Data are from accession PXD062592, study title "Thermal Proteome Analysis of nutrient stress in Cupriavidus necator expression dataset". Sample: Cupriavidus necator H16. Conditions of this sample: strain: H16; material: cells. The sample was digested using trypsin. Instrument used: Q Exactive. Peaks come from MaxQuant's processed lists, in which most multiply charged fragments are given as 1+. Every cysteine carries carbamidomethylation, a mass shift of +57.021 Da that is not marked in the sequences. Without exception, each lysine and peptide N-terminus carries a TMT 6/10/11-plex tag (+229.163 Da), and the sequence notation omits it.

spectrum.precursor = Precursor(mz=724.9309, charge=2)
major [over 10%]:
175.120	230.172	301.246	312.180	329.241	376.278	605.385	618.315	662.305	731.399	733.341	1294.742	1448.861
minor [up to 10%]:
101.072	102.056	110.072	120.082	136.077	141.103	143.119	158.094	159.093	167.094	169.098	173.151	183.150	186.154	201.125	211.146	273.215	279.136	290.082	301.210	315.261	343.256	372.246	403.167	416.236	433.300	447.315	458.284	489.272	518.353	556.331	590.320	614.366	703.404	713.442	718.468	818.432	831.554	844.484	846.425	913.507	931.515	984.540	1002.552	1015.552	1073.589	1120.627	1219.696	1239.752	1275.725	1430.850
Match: VCEILSAAK
ID confidence: secure, 99%
Chemical formula: C58[13C]8H115N13[15N]2O18S
Calculated monoisotopic mass: 1447.8474 Da
Precursor mass error: -0.1 ppm
Matched intensity: 59%
Cleavage: one end was not made by the enzyme
Fragment matches: Imm-E 102.056 | intact tag 230.172 | a1 301.246 | b1 329.241 | y1 376.278 | int CEI 403.167 | y2 447.315 | b2 489.272 | y3 518.353 | a3 590.320 | y4 605.385 | b3 618.315 | a4 703.404 | y5 718.468 | b4 731.399 | y6 831.554 | b5 844.484 | b6-H2O 913.507 | b6 931.515 | b7-H2O 984.540 | b7 1002.552 | b8 1073.589 | y8 1120.627 | precursor 1448.861